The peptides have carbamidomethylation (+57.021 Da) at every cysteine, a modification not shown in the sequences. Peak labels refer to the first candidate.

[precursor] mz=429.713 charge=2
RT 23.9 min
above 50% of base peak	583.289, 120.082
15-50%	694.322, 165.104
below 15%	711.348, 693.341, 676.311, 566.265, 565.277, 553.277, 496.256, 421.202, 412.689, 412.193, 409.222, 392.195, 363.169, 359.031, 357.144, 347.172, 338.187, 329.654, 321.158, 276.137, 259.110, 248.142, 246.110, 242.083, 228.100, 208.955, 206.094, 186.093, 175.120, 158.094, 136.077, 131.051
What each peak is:
F immonium	120.082
Y immonium	136.077
y1-NH3	158.094
y1	175.120
SSA-H2O internal	228.100
SSA internal	246.110
a2	248.142
b2-NH3	259.110
b2	276.137
y2-NH3	321.158
y2	338.187
y6-H2O^2+	347.172
b3	363.169
y3-NH3	392.195
y3	409.222
p-NH3^2+	421.202
y4	496.256
y5-H2O	565.277
y5-NH3	566.265
y5	583.289
y6-H2O	693.341
y6-NH3	694.322
y6	711.348
Peptide matches:
1. FQSSAYR | 99%
Mods: none | Formula: C38H55N11O12 | Calculated mass: 857.4032 Da | Explained intensity: 83% | Observed mass: 857.411 Da

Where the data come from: Sample origin: Homo sapiens. The protease used was trypsin. Fragment ions were generated by HCD.